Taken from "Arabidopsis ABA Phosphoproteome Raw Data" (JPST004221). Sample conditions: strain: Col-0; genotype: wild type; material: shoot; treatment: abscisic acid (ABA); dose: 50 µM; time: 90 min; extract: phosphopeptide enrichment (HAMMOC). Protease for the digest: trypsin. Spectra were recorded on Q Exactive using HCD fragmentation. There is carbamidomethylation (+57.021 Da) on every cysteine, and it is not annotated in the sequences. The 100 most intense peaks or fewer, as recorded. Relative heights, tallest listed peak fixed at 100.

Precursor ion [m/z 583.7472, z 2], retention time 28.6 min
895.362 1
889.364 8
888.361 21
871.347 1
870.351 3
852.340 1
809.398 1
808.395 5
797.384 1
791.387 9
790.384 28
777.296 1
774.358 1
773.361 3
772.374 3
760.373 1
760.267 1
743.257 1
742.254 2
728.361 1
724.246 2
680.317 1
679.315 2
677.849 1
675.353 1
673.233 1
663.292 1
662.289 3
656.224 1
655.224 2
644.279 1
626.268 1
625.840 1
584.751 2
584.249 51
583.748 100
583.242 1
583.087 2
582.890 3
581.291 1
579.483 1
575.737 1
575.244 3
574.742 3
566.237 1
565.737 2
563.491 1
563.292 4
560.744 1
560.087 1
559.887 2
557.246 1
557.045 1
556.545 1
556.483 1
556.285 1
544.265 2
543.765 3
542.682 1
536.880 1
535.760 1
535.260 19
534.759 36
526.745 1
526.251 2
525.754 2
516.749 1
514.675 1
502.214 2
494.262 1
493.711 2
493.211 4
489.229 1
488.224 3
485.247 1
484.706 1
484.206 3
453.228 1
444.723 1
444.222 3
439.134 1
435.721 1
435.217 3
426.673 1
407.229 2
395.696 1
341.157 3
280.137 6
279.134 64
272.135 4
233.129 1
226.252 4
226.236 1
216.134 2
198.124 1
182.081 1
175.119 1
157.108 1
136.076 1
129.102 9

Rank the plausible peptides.
RDS(+79.97)FSSKPY
Probability: 99%

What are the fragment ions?
182.081 (y1) | 279.134 (y2) | 407.229 (y3) | 494.262 (y4) | 581.291 (y5) | 728.361 (y6) | 895.362 (y7) | 272.135 (b2) | 439.134 (b3) | 673.233 (b5) | 760.267 (b6) | 888.361 (b7) | 493.211 (b8(2+)) | 797.384 (y7-H3PO4) | 341.157 (b3-H3PO4) | 488.224 (b4-H3PO4) | 655.224 (b5-H2O) | 662.289 (b6-H3PO4) | 742.254 (b6-H2O) | 790.384 (b7-H3PO4) | 870.351 (b7-H2O) | 395.696 (b7-H3PO4(2+)) | 444.222 (b8-H3PO4(2+)) | 484.206 (b8-H2O(2+)) | 534.759 (precursor-H3PO4(2+)) | 574.742 (precursor-H2O(2+)) | 583.748 (precursor(2+)) | 198.124 (internal SK-H2O) | 216.134 (internal SK) | 136.076 (immonium Y) | 280.137 (y2 13C) | 444.723 (b8-H3PO4(2+) 13C) | 484.706 (b8-H2O(2+) 13C) | 489.229 (b4-H3PO4 13C) | 493.711 (b8(2+) 13C) | 535.260 (precursor-H3PO4(2+) 13C) | 535.760 (precursor-H3PO4(2+) 13C2) | 575.244 (precursor-H2O(2+) 13C) | 584.249 (precursor(2+) 13C) | 584.751 (precursor(2+) 13C2) | 656.224 (b5-H2O 13C) | 663.292 (b6-H3PO4 13C) | 743.257 (b6-H2O 13C) | 791.387 (b7-H3PO4 13C) | 871.347 (b7-H2O 13C) | 889.364 (b7 13C)

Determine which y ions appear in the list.
y1, y2, y3, y4, y5, y6 and y7.